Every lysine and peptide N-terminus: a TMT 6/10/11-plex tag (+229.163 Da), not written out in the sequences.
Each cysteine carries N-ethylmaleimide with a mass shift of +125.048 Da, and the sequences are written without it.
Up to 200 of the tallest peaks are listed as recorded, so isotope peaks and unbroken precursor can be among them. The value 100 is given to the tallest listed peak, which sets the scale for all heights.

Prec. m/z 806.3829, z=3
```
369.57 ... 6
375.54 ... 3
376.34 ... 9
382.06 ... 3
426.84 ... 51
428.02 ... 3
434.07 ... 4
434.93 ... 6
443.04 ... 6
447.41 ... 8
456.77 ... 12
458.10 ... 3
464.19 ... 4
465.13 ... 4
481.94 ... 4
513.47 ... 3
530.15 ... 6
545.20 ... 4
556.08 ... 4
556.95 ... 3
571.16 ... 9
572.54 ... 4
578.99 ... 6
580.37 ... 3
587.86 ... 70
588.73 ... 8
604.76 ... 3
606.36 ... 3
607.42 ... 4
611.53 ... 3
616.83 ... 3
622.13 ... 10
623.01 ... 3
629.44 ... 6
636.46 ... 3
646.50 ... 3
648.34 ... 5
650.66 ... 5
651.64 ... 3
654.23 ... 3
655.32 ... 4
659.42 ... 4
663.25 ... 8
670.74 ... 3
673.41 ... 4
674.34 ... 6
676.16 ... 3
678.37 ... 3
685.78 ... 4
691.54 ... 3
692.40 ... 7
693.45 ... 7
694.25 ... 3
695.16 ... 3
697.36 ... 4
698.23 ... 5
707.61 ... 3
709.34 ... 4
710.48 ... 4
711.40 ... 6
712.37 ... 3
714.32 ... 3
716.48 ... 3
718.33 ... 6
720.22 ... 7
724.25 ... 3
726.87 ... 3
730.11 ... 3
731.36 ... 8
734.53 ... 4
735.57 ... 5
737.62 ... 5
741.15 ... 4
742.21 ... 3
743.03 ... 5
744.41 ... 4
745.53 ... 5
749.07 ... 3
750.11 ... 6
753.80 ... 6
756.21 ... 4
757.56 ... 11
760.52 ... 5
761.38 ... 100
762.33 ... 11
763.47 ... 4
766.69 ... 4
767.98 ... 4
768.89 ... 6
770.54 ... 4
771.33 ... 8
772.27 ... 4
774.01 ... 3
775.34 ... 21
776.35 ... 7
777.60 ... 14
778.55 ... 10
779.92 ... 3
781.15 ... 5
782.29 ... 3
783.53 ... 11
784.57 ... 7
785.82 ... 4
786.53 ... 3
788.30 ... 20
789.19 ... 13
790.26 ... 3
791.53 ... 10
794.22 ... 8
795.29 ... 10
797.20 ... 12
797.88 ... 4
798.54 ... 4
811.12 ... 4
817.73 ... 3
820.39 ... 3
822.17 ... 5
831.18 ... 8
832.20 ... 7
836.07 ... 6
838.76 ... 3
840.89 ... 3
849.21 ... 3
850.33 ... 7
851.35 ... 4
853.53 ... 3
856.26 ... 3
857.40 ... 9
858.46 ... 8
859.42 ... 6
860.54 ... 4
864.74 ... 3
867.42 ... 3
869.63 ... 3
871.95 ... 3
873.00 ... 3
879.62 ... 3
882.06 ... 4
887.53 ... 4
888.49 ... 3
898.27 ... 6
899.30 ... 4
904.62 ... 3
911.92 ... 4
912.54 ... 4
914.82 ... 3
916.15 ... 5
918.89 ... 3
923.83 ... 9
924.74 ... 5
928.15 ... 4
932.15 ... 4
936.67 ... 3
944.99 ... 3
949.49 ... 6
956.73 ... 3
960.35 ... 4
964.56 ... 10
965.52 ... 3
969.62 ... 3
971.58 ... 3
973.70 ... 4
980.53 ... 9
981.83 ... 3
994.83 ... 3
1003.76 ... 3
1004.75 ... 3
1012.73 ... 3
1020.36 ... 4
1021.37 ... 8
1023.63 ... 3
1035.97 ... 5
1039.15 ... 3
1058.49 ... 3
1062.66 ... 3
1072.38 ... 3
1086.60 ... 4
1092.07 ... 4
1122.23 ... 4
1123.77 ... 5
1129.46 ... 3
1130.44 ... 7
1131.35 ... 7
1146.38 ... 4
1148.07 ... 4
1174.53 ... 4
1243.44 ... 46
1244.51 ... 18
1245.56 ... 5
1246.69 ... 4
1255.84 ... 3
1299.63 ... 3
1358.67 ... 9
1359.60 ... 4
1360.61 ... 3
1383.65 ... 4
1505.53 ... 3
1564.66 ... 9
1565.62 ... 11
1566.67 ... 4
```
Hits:
- EAPFTHFDPSCLFPACR: confident
Calculated monoisotopic mass: 2416.1183 Da
Explained intensity: 19%
Cleavages seen: 6 of 16
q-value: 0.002
Protein: Carbonic anhydrase 3 (Ca3, P16015)
Location: 172-188
Taxon: Mus musculus
Observed mass: 2416.127 Da
Residues whose order the peaks leave open: E1-F4, F7-D8, P9-L12, P14-R17
Peak annotations:
* 456.77 = b6^2
* 571.16 = y4
* 587.86 = b8^2
* 622.13 = y9^2
* 674.34 = b4
* 718.33 = y5
* 775.34 = b5
* 776.35 = b5 isotope
* 923.83 = b13^2
* 1021.37 = y16-NH3^2 or y16-H2O^2
* 1174.53 = b8
* 1243.44 = y9
* 1244.51 = y9 isotope
* 1358.67 = b10 or y10

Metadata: The biological material was derived from Mus musculus. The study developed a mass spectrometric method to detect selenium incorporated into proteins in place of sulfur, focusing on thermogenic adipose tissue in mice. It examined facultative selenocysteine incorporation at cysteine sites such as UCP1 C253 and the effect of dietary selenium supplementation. The protease here was trypsin. Spectra from LTQ Orbitrap Velos, fragmentation method CID. The fragment scans are low resolution (about ±0.5 m/z).